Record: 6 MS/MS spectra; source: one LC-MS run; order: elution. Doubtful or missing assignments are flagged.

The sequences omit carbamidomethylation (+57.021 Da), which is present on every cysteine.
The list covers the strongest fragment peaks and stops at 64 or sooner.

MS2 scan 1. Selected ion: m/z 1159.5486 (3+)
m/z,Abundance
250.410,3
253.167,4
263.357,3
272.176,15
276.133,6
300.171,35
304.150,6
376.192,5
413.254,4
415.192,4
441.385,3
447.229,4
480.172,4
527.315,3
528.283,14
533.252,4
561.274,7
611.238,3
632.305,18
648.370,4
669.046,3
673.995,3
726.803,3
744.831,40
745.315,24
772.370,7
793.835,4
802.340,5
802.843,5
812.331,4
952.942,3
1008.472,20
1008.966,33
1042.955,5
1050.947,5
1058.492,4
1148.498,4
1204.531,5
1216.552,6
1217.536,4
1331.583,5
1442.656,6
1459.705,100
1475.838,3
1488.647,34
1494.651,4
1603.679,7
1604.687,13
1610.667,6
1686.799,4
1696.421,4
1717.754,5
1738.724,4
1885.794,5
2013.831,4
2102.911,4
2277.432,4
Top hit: no confident match
Precursor neutral mass: 3475.624 Da

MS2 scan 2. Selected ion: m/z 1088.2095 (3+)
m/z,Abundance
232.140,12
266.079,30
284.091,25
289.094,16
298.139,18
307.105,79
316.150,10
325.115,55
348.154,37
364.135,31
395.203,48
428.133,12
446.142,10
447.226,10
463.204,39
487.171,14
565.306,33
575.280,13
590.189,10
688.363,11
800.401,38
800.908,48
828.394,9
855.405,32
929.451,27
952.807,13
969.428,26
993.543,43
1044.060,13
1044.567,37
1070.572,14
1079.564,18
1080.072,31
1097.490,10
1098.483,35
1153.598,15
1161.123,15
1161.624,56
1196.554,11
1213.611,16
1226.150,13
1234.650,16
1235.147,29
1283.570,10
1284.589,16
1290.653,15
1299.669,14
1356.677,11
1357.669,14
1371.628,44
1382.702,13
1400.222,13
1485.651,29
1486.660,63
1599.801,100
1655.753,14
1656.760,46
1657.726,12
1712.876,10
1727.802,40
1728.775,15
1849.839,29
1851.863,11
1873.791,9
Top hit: DVTFSN(deam)EFYATPVLITTAHHTTNLQTNPK at M+1
Certainty: favoured, 80%
Competing matches: DVTFSNEFYATPVLITTAHHTTNLQTNPK at M+2 (outside chance, 10%)
The 1 Da shift has two readings: isotope or deamidation.
Protein: Kazal-like domain-containing protein (NEMVEDRAFT_v1g213018, A7SJ03)
Precursor neutral mass: 3261.607 Da (M+1 peak)
Fragment ions for the first candidate: b3-H2O+ = 298.139; b3+ = 316.150; y18++ = 993.543; y19++ = 1044.060; y19++ iso1 = 1044.567; y20-H2O++ = 1070.572; y20++ = 1079.564; y20++ iso1 = 1080.072; y10+ = 1153.598; y21++ = 1161.123; y21++ iso1 = 1161.624; y22-NH3++ = 1226.150; y22++ = 1234.650; y22++ iso1 = 1235.147; y11+ = 1290.653; y24++ = 1356.677; y25++ = 1400.222

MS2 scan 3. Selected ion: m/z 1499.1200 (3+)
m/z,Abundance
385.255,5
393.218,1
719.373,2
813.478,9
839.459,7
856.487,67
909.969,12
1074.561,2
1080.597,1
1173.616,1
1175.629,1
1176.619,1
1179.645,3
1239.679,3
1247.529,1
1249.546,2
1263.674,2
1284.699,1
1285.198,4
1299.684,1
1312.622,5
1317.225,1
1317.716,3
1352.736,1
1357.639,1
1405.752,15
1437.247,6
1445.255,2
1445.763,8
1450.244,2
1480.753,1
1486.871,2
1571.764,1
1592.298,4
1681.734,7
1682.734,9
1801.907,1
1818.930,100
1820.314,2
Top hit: AIIVSCVLSMTQVGYIIRIHMVSYLIAWSLVCTWYAFK at M+3
Certainty: uncertain, 50%
Competing matches: HATTTIQRPSVALQQPYSALASRYNNHTASFRHATTTIQR (outside chance, 10%); something else (uncertain, 40%)
More than one sequence is compatible with the scan.
Precursor neutral mass: 4494.338 Da (M+3 peak)
Fragment ions for the first candidate: b8+ = 856.487; b10+ = 1074.561; b11+ = 1175.629; y30++ = 1818.930

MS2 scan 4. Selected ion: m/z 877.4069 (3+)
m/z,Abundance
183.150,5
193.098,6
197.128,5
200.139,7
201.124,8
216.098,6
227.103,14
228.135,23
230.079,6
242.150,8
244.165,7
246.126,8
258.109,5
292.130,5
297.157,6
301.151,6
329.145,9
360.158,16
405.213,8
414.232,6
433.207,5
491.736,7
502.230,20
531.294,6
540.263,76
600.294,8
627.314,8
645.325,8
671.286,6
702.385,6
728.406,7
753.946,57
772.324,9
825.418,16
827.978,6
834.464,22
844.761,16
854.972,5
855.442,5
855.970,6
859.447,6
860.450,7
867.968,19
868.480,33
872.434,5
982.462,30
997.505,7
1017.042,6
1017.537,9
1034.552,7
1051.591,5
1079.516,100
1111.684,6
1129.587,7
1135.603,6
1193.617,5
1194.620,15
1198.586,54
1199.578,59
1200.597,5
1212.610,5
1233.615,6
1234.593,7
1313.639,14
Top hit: GTPEFLSVCNVSCVPPITCYGSGK at M+1
Certainty: uncertain, 50%
Competing matches: GTPEFLSVCN(deam)VSCVPPITCYGSGK (outside chance, 5%); something else (uncertain, 45%)
The 1 Da shift has two readings: isotope or deamidation.
Precursor neutral mass: 2629.199 Da (M+1 peak)
Fragment ions for the first candidate: a3+ = 228.135; int(NVS) = 301.151; y9++ = 491.736; y10++ = 540.263; b6-H2O+ = 627.314; b6+ = 645.325; y6+ = 671.286; y7+ = 772.324; y9+ = 982.462; y10+ = 1079.516

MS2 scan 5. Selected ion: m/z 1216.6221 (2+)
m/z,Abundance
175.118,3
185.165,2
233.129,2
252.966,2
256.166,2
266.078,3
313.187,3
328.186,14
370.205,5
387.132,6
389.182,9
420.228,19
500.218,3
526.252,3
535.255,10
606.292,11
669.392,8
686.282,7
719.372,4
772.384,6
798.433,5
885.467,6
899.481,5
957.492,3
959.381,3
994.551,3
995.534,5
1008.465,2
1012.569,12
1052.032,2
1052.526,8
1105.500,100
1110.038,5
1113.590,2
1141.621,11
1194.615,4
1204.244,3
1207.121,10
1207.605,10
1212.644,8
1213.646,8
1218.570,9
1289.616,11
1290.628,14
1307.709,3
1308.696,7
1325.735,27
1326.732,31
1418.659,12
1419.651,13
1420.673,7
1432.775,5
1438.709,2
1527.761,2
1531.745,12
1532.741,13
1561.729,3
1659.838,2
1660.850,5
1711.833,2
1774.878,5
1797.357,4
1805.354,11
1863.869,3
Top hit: VLDLSENKLEAIPCELADCLK at M+2
Certainty: secure, 99%
Modified residues: only the fixed ones
Protein: Leucine-rich repeat-containing protein 47 (NEMVEDRAFT_v1g203816, A7RY02)
Precursor neutral mass: 2431.230 Da (M+2 peak)
Fragment ions: a2+ = 185.165; b3+ = 328.186; int(PCE) = 387.132; y3+ = 420.228; int(IPCE) = 500.218; y4+ = 535.255; y5+ = 606.292; int(PCELAD) = 686.282; y6+ = 719.372; b8+ = 899.481; b9-H2O+ = 994.551; b9-NH3+ = 995.534; y8+ = 1008.465; b9+ = 1012.569; y18++ = 1052.032; y18++ iso1 = 1052.526; y9+ = 1105.500; b10+ = 1141.621; b11-H2O+ = 1194.615; precursor-NH3++ = 1207.121; b11+ = 1212.644; b11+ iso1 = 1213.646; y10+ = 1218.570; y11+ = 1289.616; y11+ iso1 = 1290.628; b12-H2O+ = 1307.709; b12-NH3+ = 1308.696; b12+ = 1325.735; b12+ iso1 = 1326.732; y12+ = 1418.659; y12+ iso1 = 1419.651; y13+ = 1531.745; y13+ iso1 = 1532.741; y14+ = 1659.838; y14+ iso1 = 1660.850; b15+ = 1711.833

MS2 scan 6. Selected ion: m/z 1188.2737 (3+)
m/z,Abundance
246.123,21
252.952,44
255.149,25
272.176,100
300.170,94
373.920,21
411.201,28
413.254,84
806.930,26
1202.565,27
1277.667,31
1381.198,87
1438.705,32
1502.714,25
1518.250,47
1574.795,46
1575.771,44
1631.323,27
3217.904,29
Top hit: WLLLCNPGLSDLICEKIEESWITNLSDLTK at M+2
Certainty: uncertain, 60%
Competing matches: something else (uncertain, 40%)
Precursor neutral mass: 3561.799 Da (M+2 peak)
Fragment ions: a2+ = 272.176; b2+ = 300.170; b3+ = 413.254; y11+ = 1277.667; y24++ = 1381.198; y26++ = 1518.250; y27++ = 1574.795; y28++ = 1631.323

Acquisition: Sample species: Nematostella vectensis. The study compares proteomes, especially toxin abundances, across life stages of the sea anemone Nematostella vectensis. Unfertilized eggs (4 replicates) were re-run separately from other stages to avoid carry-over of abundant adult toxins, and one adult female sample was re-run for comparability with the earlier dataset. Digestion enzyme: trypsin. Fragmentation was carried out by HCD, with Q Exactive as the instrument.